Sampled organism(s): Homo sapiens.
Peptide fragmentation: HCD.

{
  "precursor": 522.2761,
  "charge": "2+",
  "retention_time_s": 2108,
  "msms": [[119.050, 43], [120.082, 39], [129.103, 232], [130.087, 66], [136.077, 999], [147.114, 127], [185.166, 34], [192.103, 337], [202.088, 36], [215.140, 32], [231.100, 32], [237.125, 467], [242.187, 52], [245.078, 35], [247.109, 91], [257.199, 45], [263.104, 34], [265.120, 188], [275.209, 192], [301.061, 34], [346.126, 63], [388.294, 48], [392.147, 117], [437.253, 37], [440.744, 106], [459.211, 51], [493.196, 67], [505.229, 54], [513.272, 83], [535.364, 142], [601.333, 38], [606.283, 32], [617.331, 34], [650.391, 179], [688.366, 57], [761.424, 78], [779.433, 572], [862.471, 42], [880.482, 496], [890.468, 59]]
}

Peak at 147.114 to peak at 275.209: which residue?
The two peaks differ by 128.095; this matches lysine (K), residue mass 128.095.

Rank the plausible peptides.
YTEDFIKK [firm]

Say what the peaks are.
120.08: immonium F | 129.10: y1-H2O | 130.09: y1-NH3 | 136.08: immonium Y | 147.11: y1 | 231.10: internal TE | 237.13: a2 | 242.19: internal IK | 245.08: internal ED | 247.11: b2-H2O | 257.20: y2-H2O | 263.10: internal DF | 265.12: b2 | 275.21: y2 | 346.13: internal TED | 388.29: y3 | 392.15: internal EDF | 440.74: y7++ | 493.20: internal TEDF | 505.23: internal EDFI | 513.27: precursor-H2O++ | 535.36: y4 | 650.39: y5 | 761.42: y6-H2O | 779.43: y6 | 862.47: y7-H2O | 880.48: y7